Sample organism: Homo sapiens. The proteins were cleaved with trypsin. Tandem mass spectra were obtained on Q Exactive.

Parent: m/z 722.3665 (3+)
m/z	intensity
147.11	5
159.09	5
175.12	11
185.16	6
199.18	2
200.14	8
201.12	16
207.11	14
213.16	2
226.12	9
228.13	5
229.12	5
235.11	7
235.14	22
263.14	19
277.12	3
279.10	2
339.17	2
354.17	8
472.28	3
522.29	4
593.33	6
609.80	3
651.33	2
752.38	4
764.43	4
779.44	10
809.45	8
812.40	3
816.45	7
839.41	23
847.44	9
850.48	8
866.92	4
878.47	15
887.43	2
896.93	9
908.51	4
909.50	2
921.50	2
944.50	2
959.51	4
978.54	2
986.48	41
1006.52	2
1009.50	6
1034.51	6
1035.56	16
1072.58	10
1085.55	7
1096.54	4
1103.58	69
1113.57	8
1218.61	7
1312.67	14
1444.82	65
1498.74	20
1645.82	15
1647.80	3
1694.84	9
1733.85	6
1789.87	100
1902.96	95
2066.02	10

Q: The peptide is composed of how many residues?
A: 18 residues in total.

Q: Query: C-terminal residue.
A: It is arginine (R).

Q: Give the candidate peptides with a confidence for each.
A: {"VYIGSFWAQPLQNTDNRR": "almost certain, 99%"}

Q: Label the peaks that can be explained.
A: 159.09 = imm W; 175.12 = y1; 207.11 = int SF-CO; 226.12 = int QP; 235.11 = int SF; 235.14 = a2; 263.14 = b2; 866.92 = y14^2+; 1034.51 = b9-H2O; 1096.54 = y9-NH3; 1113.57 = y9; 1312.67 = y11; 1498.74 = y12; 1645.82 = y13; 1789.87 = y15; 1902.96 = y16; 2066.02 = y17